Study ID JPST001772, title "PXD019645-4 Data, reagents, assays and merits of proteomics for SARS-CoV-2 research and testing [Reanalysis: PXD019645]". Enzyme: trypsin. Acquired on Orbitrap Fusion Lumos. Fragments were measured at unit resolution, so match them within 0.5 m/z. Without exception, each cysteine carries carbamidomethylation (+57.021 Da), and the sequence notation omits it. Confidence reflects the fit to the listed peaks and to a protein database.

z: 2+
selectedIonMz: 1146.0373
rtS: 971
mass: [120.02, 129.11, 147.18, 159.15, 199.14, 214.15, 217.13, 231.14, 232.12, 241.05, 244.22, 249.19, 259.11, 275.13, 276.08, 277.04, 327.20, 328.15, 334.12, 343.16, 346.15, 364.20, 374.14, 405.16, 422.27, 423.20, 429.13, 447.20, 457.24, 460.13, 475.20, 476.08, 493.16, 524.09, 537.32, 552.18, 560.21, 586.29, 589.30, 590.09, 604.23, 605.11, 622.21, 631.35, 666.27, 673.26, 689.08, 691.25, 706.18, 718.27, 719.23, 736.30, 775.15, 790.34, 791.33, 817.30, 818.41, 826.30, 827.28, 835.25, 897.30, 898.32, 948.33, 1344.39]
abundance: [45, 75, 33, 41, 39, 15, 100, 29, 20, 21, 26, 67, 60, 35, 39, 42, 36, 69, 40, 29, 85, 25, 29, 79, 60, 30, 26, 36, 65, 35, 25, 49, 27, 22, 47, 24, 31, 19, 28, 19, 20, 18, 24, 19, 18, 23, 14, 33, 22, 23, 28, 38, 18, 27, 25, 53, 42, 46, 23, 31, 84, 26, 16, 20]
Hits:
- EFSEENVLFWLACEDFKK: 99%
Chemical formula: C106H151N23O32S; Precursor error: -0.7 ppm; Share of listed intensity explained: 47%; Bond coverage: 14 of 17; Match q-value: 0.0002; Precursor neutral mass: 2290.060 Da
Ion assignments:
120.02 imm F
129.11 y1-H2O
147.18 y1
159.15 imm W
249.19 a2
259.11 b2-H2O
275.13 y2
277.04 b2
346.15 b3-H2O
364.20 b3
422.27 y3
475.20 b4-H2O
493.16 b4
537.32 y4
604.23 b5-H2O
622.21 b5
666.27 y5
718.27 b6-H2O
719.23 b6-NH3
736.30 b6
817.30 b7-H2O
826.30 y6
827.28 y6 M+1
835.25 b7
897.30 y7
898.32 y7 M+1
948.33 b8